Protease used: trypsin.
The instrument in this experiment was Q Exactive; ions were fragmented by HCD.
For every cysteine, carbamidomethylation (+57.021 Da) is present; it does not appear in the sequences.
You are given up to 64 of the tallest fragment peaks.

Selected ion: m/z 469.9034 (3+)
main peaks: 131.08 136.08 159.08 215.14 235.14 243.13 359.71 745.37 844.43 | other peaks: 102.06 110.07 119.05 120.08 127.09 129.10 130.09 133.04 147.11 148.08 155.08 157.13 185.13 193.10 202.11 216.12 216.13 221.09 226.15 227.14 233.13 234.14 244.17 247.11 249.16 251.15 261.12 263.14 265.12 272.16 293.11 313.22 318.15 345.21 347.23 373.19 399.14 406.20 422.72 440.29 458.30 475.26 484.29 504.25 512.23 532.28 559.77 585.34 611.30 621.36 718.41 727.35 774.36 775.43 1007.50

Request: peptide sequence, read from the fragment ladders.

Given a precursor m/z of 469.9034 and a charge of 3+, the neutral mass equals 1406.688 Da.

The y series goes from the C-terminus, and its starting value is water plus a proton (19.018):
y1 147.11: +128.09 = K
y2 234.14: +87.03 = S
y3 347.23: +113.09 = L/I
y4 484.29: +137.06 = H
y5 585.34: +101.05 = T
y6 745.37: +160.03 = C(+57.02)
y7 844.43: +99.06 = V
y8 1007.50: +163.07 = Y
What is left from the last y ion to MH+: 400.20 = residues not identified by this step

b ions, from the N-terminus, starting at a proton (1.007):
b2 159.08: +158.07 = a mass that would fit A + S, or G + T
b3 272.16: +113.08 = L/I

b 272.16 plus y 1007.50 differs from the neutral mass plus two protons by 129.04 = E

These singly charged ions give only part of the sequence: <158.07>LEYVCTHLSK. Mass does not tell L from I, so L stands for either.

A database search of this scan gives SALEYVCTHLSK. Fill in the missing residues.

158.07: SA, 158.069 by calculation
The peptide's calculated mass is 1406.686 Da.

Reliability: 0.99
Labelled peaks: 136.08 = Y immonium, 131.08 = a2, 159.08 = b2, 745.37 = y6, 215.14 = internal LE-CO, 243.13 = internal LE, 235.14 = internal YV-CO, 844.43 = y7, 265.12 = internal EY-CO, 244.17 = a3, 234.14 = y2, 129.10 = y1-H2O, 147.11 = y1, 157.13 = internal AL-CO, 1007.50 = y8, 585.34 = y5, 504.25 = y8 2+, 559.77 = y9-H2O 2+, 130.09 = y1-NH3, 347.23 = y3, 399.14 = internal CTH, 293.11 = internal EY, 110.07 = H immonium, 484.29 = y4, 373.19 = y6 2+, 133.04 = C(cam) immonium, 272.16 = b3, 263.14 = internal YV, 422.72 = y7 2+, 102.06 = E immonium, 512.23 = internal CTHL, 185.13 = internal AL, 251.15 = internal HL, 406.20 = internal LEY, 727.35 = y6-H2O, 216.13 = y2-H2O
Likely also present: YGPYLTPK (2+, m/z 469.75): 221.09 = b2, 318.15 = b3, 345.21 = y3, 458.30 = y4, 621.36 = y5, 718.41 = y6, 775.43 = y7